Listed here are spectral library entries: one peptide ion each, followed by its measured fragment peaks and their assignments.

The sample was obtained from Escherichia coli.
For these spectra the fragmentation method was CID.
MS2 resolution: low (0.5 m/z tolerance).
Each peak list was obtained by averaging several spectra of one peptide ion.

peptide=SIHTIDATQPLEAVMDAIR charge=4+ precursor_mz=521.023
303.40;11.7 [y5++]
359.30;8.4 [y3+]
411.50;7.5
419.90;10.0
436.30;12.6
460.00;20.1
460.90;10.6
466.60;8.7
474.30;44.5 [y4+]
475.30;32.3
476.40;11.1
484.40;39.3 [b9++]
485.20;11.5
493.10;45.9
494.00;9.9
532.70;10.1 [b10++]
557.90;49.5 [y10++]
558.80;8.8
589.40;9.6 [b11++]
598.70;8.3
605.30;63.0 [y5+]
606.30;19.9 [y5+ M+1]
617.00;19.4
645.10;14.6 [b12-H2O++]
654.00;35.8 [b12++]
673.50;100.0
674.50;38.4
675.50;9.8
680.50;35.4 [b13-H2O++]
681.50;15.5
689.50;91.0 [b13++]
690.30;10.3
704.50;11.0 [y6+]
724.10;47.6
725.00;13.1
729.10;27.4
730.00;28.2 [b14-H2O++]
739.10;54.5 [b14++]
740.00;14.7
904.50;13.3 [y8+]
Assignment confidence: 99%

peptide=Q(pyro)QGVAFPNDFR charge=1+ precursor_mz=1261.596
396.10;4.7
402.20;4.0
429.30;3.5
437.20;2.5
446.30;2.6
467.20;7.1 [b5+]
468.40;2.4 [b5+ M+1]
474.20;8.4
534.30;2.9
570.20;3.9
571.30;2.4
588.30;10.7
613.40;3.3
614.20;9.1 [b6+]
631.20;30.8 [y5-NH3+]
632.20;4.6 [y5-NH3+ M+1]
648.30;16.2 [y5+]
649.30;2.4 [y5+ M+1]
735.30;3.8
761.30;2.9
778.30;9.2 [y6-NH3+]
795.30;11.5 [y6+]
796.20;2.4 [y6+ M+1]
849.40;5.2
866.30;9.0 [y7+]
867.20;2.3 [y7+ M+1]
965.40;4.0 [y8+]
1005.40;3.1
1022.50;25.2 [y9+]
1023.50;9.1 [y9+ M+1]
1112.20;2.0
1128.50;4.3
1146.60;1.9
1219.50;4.4
1220.50;2.1
1226.50;3.7
1227.70;2.9
1243.50;31.1 [precursor-H2O+]
1244.50;100.0 [precursor-NH3+]
1245.40;40.8
Assignment confidence: 99%